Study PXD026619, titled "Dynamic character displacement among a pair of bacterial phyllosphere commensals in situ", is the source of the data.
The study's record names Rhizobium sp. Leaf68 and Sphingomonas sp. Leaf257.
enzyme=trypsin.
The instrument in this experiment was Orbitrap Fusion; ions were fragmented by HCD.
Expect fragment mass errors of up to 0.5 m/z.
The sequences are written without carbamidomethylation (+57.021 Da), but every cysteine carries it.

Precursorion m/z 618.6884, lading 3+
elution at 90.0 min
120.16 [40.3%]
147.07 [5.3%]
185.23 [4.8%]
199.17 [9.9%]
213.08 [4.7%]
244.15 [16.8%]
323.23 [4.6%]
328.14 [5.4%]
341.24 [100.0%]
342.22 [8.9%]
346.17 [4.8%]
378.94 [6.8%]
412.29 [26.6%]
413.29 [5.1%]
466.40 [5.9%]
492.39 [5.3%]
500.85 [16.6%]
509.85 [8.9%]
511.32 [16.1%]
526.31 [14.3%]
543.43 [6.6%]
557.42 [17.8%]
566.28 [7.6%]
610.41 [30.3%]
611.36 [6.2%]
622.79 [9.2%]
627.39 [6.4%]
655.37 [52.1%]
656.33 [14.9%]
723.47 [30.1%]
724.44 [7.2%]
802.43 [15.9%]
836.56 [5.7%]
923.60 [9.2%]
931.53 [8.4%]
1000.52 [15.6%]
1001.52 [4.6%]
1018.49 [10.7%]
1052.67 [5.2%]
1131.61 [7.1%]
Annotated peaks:
147.07	y(1) +K
244.15	y(2) +P
511.32	y(5) +VAP
610.41	y(6) +V
723.47	y(7) +I
836.56	y(8) +L
923.60	y(9) +S
1052.67	y(10) +E
526.31	b(5)
655.37	b(6) +E
328.14	b(6) 2+
802.43	b(7) +F
931.53	b(8) +E
466.40	b(8) 2+
1018.49	b(9) +S
509.85	b(9) 2+
1131.61	b(10) +L
566.28	b(10) 2+
622.79	b(11) 2+ +I
1000.52	b(9)-H2O
500.85	b(9)-H2O 2+
557.42	b(10)-H2O 2+
627.39	a(6)
341.24	y(3) or b(3)
412.29	y(4) or b(4)
120.16	Imm-F
611.36	y(6) iso1
656.33	b(6) iso1
724.44	y(7) iso1
Putative peptide: RALANEFESLIVVAPPK - 99%
Mods: none
Molecular formula: C85H140N22O24
Mass error: +1.2 ppm
Bond coverage: 10 of 16
Observed mass: 1853.043 Da
Residues whose order the peaks leave open: R1-N5, V13-P15